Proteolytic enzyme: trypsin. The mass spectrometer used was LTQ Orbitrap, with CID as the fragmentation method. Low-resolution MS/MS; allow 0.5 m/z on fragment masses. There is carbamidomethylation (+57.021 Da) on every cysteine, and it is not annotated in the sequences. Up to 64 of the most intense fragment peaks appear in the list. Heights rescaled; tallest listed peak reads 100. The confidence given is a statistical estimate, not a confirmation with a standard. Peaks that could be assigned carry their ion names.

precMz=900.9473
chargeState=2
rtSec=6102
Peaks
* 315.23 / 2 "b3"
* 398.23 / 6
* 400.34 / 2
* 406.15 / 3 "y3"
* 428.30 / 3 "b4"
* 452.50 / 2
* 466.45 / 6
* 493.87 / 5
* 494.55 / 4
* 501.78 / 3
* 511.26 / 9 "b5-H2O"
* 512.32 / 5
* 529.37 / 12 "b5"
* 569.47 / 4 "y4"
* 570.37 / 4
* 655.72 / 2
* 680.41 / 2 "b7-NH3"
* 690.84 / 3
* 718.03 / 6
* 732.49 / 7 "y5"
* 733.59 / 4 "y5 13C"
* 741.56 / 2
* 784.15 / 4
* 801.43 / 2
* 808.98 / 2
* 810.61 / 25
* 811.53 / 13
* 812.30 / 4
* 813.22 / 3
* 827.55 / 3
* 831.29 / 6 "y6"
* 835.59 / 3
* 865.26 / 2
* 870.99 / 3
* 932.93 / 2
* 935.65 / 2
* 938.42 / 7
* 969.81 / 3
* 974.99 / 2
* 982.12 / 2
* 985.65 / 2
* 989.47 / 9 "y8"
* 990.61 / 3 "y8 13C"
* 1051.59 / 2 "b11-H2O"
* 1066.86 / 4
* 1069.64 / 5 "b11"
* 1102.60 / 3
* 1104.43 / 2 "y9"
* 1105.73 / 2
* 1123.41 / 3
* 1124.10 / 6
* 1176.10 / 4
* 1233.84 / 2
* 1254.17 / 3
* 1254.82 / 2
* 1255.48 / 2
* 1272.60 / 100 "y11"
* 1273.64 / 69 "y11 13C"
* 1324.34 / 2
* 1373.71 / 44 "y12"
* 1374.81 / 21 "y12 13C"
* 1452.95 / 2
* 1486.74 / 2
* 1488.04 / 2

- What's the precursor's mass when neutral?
  Evaluating 2 × (m/z − 1.00728) gives 1799.880 Da.

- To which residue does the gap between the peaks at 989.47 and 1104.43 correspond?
  The match is aspartate (D): gap 114.96, residue mass 115.03.

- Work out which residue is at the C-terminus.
  Lysine, symbol K.

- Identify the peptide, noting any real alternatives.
  ISNITPADTGVYYCVK (99%)

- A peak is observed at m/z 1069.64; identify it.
  For m/z 1069.64, the assignment is b11: the first 11 residues (ISNITPADTGV), charge 1+.

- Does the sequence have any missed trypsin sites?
  Zero.